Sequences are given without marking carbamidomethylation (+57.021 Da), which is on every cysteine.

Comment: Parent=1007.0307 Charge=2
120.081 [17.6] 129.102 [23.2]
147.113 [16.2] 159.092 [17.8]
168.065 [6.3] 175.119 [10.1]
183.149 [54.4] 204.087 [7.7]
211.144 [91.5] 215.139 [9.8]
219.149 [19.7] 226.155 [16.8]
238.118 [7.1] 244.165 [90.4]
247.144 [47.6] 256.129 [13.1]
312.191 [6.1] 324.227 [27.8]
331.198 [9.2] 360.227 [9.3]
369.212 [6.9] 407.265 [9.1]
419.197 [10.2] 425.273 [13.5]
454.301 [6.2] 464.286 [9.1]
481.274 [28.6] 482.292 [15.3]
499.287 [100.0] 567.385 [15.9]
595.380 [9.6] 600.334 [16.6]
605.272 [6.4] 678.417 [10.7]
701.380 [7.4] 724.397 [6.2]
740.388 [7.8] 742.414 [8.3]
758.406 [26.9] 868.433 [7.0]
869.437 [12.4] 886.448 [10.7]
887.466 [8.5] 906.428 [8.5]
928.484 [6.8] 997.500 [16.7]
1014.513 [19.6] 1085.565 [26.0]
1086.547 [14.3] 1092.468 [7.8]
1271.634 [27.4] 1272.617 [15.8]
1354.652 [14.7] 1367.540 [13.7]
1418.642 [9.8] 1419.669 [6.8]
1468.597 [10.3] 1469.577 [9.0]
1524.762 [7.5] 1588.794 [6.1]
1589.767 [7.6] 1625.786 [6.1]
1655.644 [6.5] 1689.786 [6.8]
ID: PLLTGLM[+15.9949]WAQQGTTPGTPK
Match probability: 0.99
Molecular formula: C90H145N23O27S
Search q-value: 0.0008
Measured neutral mass: 2012.047 Da
Peak annotations:
499.29,y5
211.14,b2
244.17,y2
183.15,a2
481.27,y5-H2O
324.23,b3
1271.63,y12
758.41,y8
1085.57,y11
129.10,y1-H2O
1014.51,y10
159.09,imm(W)
226.16,y2-H2O
997.50,y10-NH3
600.33,y6
147.11,y1
567.39,a6
482.29,b5
425.27,b4
256.13,TPG internal
869.44,y9-NH3
886.45,y9
678.42,b7-CH4SO
419.20,TGLM[+15.9949] internal
215.14,LT internal
595.38,b6
464.29,b5-H2O
407.27,b4-H2O
742.41,b7
740.39,y8-H2O
701.38,y7
238.12,TPG-H2O internal
928.48,b8
724.40,b7-H2O
454.30,a5
1588.79,y15

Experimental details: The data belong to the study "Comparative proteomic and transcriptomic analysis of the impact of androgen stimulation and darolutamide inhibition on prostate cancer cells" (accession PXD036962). Sample origin: Homo sapiens. Conditions of this sample: strain: VCaP; material: prostate cancer cell line. The enzyme used for digestion was trypsin. The peptide ions were fragmented by HCD; the mass spectrometer was Q Exactive Plus.